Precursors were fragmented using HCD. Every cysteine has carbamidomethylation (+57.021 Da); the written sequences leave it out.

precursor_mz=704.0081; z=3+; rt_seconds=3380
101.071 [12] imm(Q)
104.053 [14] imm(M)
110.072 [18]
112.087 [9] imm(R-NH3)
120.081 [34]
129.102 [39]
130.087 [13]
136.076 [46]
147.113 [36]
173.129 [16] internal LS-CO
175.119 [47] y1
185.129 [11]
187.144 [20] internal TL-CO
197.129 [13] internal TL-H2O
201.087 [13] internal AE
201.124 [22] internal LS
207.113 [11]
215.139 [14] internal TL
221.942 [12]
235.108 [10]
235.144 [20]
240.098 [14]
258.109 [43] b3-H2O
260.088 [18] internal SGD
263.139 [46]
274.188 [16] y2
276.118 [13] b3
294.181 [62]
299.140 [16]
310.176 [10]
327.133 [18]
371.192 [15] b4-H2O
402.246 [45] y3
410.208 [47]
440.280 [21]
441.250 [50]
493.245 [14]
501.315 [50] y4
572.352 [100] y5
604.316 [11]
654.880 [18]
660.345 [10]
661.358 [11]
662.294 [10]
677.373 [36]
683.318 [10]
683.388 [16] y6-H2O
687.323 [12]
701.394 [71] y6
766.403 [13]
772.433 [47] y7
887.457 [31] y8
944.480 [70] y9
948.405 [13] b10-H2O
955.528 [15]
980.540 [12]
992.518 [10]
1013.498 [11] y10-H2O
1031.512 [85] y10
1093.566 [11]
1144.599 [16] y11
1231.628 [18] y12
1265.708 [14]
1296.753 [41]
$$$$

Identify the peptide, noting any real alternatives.
SSTLSGSQMSLSGDAEAVQVR [99%]